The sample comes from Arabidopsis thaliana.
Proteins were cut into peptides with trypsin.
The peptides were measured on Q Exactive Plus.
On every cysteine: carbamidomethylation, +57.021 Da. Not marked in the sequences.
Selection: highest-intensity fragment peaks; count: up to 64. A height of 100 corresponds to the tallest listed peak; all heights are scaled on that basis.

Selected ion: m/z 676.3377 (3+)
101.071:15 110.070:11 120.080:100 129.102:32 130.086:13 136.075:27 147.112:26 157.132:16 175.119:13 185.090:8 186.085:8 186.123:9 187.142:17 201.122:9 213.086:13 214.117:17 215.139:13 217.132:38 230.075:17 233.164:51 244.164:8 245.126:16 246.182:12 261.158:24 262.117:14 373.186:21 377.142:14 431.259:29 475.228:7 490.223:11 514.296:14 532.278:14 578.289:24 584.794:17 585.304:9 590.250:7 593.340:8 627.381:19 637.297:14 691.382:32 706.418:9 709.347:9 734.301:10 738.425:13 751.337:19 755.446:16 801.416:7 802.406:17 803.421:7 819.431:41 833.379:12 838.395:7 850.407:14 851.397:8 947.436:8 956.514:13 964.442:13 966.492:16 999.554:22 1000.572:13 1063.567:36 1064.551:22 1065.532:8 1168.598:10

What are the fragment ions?
immonium F = 120.080 | a2+ = 233.164 | y7+ = 819.431 | int. PF-CO = 217.132 | y9+ = 1063.567 | y1-H2O+ = 129.102 | y6+ = 691.382 | y4+ = 431.259 | y1+ = 147.112 | b2+ = 261.158 | y5+ = 578.289 | y9-CH4SO+ = 999.554 | int. PFQ = 373.186 | y6-CH4SO+ = 627.381 | b6+ = 751.337 | y7-NH3+ = 802.406 | int. NV = 214.117 | int. DN = 230.075 | y8+ = 966.492 | int. PF = 245.126 | immonium Q = 101.071 | b7+ = 850.407 | int. NF = 262.117 | int. FDN = 377.142 | y9++ = 532.278 | b5+ = 637.297 | y5-CH4SO+ = 514.296 | y1-NH3+ = 130.086 | b8+ = 964.442 | y2+ = 246.182 | b7-NH3+ = 833.379 | b4+ = 490.223 | b6-NH3+ = 734.301 | int. NV-CO = 186.123 | int. GQ = 186.085 | b8-NH3+ = 947.436 | int. NFNV = 475.228

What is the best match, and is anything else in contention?
1. IFDNFNVNPFQLM(ox)GQVK | 99%

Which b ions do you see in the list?
b2, b4, b5, b6, b7 and b8.

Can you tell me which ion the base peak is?
At m/z 120.080 the ion is immonium F, which denotes the immonium ion of phenylalanine.

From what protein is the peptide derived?
26.5 kDa heat shock protein, mitochondrial (HSP26.5, Q9SSQ8), residues 114 to 130; number of other genes with the same peptide: 2.